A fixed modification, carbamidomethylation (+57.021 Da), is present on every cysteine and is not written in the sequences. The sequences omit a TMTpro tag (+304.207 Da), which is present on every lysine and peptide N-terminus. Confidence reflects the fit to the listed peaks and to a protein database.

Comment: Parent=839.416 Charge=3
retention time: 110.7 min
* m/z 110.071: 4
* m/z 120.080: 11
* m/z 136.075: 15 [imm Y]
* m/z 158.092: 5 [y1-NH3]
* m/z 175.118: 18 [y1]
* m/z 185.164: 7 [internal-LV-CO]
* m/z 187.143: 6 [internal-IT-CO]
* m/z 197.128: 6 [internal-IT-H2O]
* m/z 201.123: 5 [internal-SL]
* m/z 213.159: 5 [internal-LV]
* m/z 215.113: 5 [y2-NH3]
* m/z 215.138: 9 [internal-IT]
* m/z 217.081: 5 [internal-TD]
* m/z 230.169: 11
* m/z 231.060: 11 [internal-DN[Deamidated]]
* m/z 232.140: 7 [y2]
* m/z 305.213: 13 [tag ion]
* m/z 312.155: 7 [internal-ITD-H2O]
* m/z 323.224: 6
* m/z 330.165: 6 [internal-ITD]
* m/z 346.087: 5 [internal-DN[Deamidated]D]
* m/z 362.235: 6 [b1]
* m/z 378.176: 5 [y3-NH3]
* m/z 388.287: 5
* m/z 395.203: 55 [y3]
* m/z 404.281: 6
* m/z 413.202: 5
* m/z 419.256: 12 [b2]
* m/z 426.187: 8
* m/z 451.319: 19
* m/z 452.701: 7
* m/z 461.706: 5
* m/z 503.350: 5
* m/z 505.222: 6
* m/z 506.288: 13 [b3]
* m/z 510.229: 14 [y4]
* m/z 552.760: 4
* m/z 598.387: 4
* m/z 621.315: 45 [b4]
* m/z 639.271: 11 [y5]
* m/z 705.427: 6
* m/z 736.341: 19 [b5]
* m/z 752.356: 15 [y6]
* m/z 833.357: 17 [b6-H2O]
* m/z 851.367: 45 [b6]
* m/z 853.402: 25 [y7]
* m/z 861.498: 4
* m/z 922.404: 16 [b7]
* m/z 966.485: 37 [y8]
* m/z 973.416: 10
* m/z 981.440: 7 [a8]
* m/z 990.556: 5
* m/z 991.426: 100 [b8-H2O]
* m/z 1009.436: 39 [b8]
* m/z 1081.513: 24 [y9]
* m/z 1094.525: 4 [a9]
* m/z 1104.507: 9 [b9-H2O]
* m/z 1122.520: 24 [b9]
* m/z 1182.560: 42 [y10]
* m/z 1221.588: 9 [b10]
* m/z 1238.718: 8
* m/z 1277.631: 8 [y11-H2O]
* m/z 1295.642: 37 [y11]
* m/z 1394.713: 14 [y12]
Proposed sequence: GGSDN[Deamidated]DASLVITDLTLEDYGR, 0.99
Theoretical neutral mass: 2515.2250 Da; Explained intensity: 85%; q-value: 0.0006; Neutral mass: 2515.226 Da; Residues the ladder does not order: none

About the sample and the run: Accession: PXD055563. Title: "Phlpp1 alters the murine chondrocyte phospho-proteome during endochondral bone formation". Material from Mus musculus was analysed. The sample: material: chondrocytes; extract: total protein (unenriched); fraction: 12. The peptides result from digestion with trypsin. The measurements were made on Orbitrap Fusion Lumos.